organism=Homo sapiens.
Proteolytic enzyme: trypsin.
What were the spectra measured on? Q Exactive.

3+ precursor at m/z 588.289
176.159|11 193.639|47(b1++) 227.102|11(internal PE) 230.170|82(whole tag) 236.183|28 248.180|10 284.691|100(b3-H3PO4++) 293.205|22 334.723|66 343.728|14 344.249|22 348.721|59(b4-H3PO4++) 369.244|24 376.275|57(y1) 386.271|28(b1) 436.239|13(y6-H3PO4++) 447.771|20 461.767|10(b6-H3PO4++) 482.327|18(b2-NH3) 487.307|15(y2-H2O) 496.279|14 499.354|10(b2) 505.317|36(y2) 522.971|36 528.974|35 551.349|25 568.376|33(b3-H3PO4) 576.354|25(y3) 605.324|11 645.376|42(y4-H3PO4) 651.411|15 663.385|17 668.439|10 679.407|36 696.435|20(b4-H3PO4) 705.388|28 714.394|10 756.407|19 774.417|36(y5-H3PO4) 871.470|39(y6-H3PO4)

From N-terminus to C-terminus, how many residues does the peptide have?
Residues: 10.

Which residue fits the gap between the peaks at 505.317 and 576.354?
The gap amounts to 71.037; the matching residue is alanine (A) at residue mass 71.037.

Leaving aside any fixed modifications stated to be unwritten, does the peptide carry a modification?
Yes, it bears a TMT 6/10/11-plex tag on the N-terminus, phosphorylation on S3, phosphorylation on S7 and a TMT 6/10/11-plex tag on K10.

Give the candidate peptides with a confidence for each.
[+229.1629]-RLS[+79.9663]QPES[+79.9663]AEK[+229.1629], confident, 99%

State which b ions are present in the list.
b1 and b2.

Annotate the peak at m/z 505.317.
m/z 505.317 = y2; the last 2 residues (EK), charge 1+.